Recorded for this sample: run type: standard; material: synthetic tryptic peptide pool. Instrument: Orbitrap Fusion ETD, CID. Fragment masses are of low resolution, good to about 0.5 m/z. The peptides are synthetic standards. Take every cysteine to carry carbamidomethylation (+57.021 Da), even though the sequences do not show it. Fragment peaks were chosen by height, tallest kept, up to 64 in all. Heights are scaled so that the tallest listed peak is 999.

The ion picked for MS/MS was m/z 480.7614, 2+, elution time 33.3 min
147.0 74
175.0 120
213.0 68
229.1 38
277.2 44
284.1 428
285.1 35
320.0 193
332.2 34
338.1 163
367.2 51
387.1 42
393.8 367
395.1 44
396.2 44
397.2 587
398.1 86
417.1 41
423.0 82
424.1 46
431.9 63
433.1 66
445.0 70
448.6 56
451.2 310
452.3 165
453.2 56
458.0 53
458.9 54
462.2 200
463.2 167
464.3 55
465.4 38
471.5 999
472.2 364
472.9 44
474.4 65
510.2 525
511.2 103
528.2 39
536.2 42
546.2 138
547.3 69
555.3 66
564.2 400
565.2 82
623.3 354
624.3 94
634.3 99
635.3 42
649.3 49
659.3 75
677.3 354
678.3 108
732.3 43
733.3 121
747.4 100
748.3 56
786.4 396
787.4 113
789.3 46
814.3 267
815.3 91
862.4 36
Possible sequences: {"SSYLLIHQ": "60%", "SSYLIIHQ": "35%"}
Mass alone cannot separate the I and L versions.
Peak labels, taking the likeliest candidate:
175.0  b2
284.1  y2
320.0  b3-H2O
338.1  b3
393.8  y6++
397.2  y3
398.1  y3 iso1
433.1  b4-H2O
451.2  b4
471.5  p-H2O++
510.2  y4
511.2  y4 iso1
536.2  a5
546.2  b5-H2O
564.2  b5
565.2  b5 iso1
623.3  y5
624.3  y5 iso1
649.3  a6
659.3  b6-H2O
677.3  b6
678.3  b6 iso1
786.4  y6
787.4  y6 iso1
814.3  b7
815.3  b7 iso1